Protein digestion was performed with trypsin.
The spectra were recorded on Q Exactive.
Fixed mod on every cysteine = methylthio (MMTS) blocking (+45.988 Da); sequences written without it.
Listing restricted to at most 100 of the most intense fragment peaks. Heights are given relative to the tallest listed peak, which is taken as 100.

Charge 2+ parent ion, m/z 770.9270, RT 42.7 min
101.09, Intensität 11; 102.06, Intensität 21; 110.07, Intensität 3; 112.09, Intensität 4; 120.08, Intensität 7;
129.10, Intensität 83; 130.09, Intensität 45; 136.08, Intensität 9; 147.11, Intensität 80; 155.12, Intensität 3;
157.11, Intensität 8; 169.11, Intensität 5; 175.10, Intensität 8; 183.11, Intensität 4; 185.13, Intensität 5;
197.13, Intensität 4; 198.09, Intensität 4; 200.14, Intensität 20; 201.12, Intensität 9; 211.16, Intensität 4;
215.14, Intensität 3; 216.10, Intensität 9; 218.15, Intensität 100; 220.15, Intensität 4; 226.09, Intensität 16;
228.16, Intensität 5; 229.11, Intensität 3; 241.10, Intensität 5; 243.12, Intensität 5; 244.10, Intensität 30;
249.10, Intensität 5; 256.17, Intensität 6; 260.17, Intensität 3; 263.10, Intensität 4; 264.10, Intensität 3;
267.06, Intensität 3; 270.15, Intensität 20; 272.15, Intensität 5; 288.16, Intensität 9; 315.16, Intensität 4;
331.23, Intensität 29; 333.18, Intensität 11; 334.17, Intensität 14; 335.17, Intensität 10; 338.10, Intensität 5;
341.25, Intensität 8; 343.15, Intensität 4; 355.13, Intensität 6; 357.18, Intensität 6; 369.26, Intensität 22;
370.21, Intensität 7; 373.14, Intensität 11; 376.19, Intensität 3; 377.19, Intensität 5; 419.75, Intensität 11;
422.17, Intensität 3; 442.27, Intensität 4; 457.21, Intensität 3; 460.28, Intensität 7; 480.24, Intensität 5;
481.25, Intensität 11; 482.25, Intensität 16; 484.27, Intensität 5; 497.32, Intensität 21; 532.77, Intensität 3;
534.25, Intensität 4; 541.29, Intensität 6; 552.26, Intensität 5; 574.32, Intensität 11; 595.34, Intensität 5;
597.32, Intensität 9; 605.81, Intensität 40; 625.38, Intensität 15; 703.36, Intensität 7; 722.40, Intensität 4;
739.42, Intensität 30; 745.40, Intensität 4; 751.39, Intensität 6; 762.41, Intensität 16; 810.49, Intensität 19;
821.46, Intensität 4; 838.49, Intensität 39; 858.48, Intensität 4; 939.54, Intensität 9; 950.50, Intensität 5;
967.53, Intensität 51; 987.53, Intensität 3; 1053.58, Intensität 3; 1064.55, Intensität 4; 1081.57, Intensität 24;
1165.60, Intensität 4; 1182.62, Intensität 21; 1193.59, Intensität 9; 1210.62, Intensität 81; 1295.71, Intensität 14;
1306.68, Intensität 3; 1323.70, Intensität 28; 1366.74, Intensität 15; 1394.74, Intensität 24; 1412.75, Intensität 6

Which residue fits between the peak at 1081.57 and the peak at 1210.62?
Peak-to-peak difference 129.05; matches glutamate (E), residue mass 129.04.

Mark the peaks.
147.11 is y1; 218.15 is y2; 331.23 is y3; 460.28 is y4; 574.32 is y5; 703.36 is y6; 369.26 is b3; 497.32 is b4; 625.38 is b5; 739.42 is b6; 838.49 is b7; 419.75 is b7 2+; 967.53 is b8; 484.27 is b8 2+; 1081.57 is b9; 541.29 is b9 2+; 1210.62 is b10; 605.81 is b10 2+; 1323.70 is b11; 1394.74 is b12; 129.10 is y1-H2O; 130.09 is y1-NH3; 200.14 is y2-H2O; 201.12 is y2-NH3; 442.27 is y4-H2O; 1366.74 is y12-H2O; 722.40 is b6-NH3; 821.46 is b7-NH3; 950.50 is b8-NH3; 1064.55 is b9-NH3; 532.77 is b9-NH3 2+; 1193.59 is b10-NH3; 1306.68 is b11-NH3; 810.49 is a7; 939.54 is a8; 1053.58 is a9; 1182.62 is a10; 1295.71 is a11; 762.41 is precursor-NH3 2+; 355.13 is internal-ENE-H2O; 357.18 is internal-NEL; 370.21 is internal-IQQ; 373.14 is internal-ENE; 112.09 is imm R-NH3

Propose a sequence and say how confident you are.
RVIQQNVENELAK (secure)

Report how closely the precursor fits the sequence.
The m/z should be 770.9257 in theory, so the error is +1.6 ppm.

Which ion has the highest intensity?
Peak m/z 218.15 -> y2: the last 2 residues (AK), charge 1+.

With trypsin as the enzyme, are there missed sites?
The enzyme failed to cut after R1, giving a count of 1.